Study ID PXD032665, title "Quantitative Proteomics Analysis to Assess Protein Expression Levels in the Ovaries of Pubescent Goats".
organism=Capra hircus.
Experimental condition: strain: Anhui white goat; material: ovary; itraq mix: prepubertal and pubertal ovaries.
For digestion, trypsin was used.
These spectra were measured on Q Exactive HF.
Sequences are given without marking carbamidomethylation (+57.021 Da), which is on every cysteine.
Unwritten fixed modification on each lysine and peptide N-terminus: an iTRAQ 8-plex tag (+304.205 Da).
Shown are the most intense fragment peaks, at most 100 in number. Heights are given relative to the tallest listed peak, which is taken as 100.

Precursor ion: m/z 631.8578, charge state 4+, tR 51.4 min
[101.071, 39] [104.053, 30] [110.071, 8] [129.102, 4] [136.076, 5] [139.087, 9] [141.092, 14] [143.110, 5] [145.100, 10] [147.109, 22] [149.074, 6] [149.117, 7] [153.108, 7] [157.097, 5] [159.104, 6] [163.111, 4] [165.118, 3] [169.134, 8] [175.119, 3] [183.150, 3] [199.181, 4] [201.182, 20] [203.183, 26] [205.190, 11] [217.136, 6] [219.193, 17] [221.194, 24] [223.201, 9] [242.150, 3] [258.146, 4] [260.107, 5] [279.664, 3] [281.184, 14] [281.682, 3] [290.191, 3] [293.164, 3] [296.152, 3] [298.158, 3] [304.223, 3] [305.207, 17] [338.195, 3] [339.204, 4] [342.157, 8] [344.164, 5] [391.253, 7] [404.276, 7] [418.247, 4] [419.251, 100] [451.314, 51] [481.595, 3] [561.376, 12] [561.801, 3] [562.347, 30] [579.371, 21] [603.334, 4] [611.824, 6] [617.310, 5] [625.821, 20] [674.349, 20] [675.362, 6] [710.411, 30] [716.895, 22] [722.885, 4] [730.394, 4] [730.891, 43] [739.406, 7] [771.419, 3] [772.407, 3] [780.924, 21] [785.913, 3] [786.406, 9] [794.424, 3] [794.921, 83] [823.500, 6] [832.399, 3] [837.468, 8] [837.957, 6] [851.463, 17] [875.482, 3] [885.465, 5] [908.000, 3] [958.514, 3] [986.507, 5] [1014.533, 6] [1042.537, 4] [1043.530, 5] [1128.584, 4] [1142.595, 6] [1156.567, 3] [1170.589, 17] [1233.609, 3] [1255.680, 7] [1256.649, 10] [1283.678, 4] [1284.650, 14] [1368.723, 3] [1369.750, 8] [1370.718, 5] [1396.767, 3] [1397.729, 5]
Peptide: NPSTNFREPLQLLMQK, near certain, 99%
Mass error: -2.8 ppm
Bonds covered: 10 of 15
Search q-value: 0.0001
Neutral mass: 2523.402 Da
Fragment matches: imm(Q) at 101.07 | imm(M) at 104.05 | int LQ at 242.15 | int MQ at 260.11 | y2-NH3²⁺ at 281.68 | y2²⁺ at 290.19 | a1 at 391.25 | b1 at 419.25 | y1 at 451.31 | y2-NH3 at 562.35 | y2 at 579.37 | b3 at 603.33 | b8-NH3²⁺ at 617.31 | b8²⁺ at 625.82 | b9²⁺ at 674.35 | y3 at 710.41 | b10²⁺ at 730.89 | b11-H2O²⁺ at 785.91 | b11-NH3²⁺ at 786.41 | b11²⁺ at 794.92 | y4 at 823.50 | b12²⁺ at 851.46 | b13²⁺ at 908.00 | b8-NH3 at 1233.61